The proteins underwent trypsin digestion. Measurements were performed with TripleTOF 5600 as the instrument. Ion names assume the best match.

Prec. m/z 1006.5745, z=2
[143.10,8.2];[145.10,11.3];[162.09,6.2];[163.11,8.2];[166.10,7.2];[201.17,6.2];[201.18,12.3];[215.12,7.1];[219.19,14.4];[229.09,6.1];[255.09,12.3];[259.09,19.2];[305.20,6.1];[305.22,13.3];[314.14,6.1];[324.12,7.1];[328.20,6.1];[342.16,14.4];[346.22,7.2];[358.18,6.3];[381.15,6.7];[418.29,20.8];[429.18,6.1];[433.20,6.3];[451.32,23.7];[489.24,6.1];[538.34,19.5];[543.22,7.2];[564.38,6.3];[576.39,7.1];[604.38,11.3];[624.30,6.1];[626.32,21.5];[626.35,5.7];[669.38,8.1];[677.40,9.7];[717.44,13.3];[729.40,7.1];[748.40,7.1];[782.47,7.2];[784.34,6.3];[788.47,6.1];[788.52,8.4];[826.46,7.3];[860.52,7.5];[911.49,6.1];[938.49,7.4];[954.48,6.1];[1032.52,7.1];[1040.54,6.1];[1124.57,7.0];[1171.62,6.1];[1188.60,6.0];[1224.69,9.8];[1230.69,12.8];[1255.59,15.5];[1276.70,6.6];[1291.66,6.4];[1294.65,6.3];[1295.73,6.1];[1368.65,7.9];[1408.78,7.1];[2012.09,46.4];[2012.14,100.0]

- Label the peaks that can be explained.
  451.32 y_1 +K(+304.21), 538.34 y_2 +S, 669.38 y_3 +M, 782.47 y_4 +L, 911.49 y_5 +E, 1040.54 y_6 +E, 1224.69 y_8 +AI, 1295.73 y_9 +A, 1408.78 y_10 +L, 418.29 b_1 +(+304.21)-I, 604.38 b_2 +W, 717.44 b_3 +L, 1230.69 b_8, 576.39 a_2, 2012.14 p

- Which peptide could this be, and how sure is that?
  1) (+304.21)-IWLAAIEELMSK(+304.21), probability 99%

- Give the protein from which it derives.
  Pectin acetylesterase (Ahy_A06g027221, A0A445CMZ4), residues 174 to 185 (shared; other genes: 1).

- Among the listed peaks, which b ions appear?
  b1, b2, b3 and b8.